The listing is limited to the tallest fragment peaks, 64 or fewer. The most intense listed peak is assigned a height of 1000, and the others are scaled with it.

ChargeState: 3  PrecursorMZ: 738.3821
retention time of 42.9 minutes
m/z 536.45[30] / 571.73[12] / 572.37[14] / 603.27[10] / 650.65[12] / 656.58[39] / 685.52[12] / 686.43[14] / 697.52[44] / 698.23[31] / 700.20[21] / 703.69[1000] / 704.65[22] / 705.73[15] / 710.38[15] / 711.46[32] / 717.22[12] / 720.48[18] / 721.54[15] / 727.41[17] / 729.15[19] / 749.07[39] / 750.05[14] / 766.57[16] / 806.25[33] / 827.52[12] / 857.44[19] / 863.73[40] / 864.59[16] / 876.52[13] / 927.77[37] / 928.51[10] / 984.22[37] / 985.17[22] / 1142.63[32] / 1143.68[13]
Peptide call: VFLQDNPTRPTSPEAGNTLR
Confidence in the match: very likely
Competing matches: none close
Modified residues: none | Precursor error: +0.4 ppm | Intensity explained: 17% | Bond coverage: 6 of 19 | Source protein: Anaphase-promoting complex subunit 2 (Anapc2, Q8BZQ7) | Species: Mus musculus | Observed mass: 2212.124 Da | Order taken from the database: V1-F2, P7-R9, P10-R20
Peak assignments: b9++ 536.45, y18+++ 656.58, y14++ 749.07, y15++ 806.25, y16++ 863.73, y17++ 927.77, y18++ 984.22, y11 1142.63, y11 isotope 1143.68

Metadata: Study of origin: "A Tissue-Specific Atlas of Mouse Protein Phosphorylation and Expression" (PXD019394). The origin of the sample is Mus musculus. Peptides were produced with trypsin as the protease. Fragmentation: CID; instrument: LTQ Orbitrap. MS2 resolution: low (0.5 m/z tolerance).